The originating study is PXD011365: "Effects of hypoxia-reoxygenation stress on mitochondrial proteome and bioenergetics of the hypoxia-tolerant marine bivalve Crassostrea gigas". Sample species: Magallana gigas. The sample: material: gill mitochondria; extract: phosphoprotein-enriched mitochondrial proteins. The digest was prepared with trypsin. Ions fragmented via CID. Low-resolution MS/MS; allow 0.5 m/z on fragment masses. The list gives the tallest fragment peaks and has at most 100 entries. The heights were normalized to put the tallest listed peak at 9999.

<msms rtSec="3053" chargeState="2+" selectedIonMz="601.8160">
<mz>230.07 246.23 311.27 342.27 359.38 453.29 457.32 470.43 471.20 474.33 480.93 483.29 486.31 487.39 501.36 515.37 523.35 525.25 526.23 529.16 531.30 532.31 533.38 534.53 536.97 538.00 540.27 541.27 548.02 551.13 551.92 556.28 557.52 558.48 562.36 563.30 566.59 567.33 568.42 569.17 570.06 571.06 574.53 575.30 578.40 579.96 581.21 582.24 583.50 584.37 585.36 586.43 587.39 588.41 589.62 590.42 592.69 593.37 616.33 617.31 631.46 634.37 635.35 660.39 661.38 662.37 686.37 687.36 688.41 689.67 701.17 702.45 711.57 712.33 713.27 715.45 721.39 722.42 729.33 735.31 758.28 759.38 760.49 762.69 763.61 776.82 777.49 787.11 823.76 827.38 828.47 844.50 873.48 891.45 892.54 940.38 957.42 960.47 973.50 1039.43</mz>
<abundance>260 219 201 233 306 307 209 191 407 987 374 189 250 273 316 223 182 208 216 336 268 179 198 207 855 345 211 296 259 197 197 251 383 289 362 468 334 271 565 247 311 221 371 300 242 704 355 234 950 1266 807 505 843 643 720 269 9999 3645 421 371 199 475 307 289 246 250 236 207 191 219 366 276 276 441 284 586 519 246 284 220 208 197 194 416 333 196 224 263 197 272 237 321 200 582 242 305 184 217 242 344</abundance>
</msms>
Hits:
1. QTEEQIDIVK (0.99)
Elemental formula: C51H87N13O20
Theoretical neutral mass: 1201.6190 Da
Precursor mass error: -1.3 ppm
Intensity explained: 31%
Bond coverage: 5 of 9
Assignments:
- b2, 230.07
- y2, 246.23
- b4-NH3, 471.20
- y4, 474.33
- y5, 587.39
- parent-H2O++, 592.69
- b5, 616.33
- b6-NH3, 712.33
- y6, 715.45
- b6, 729.33
- y8, 973.50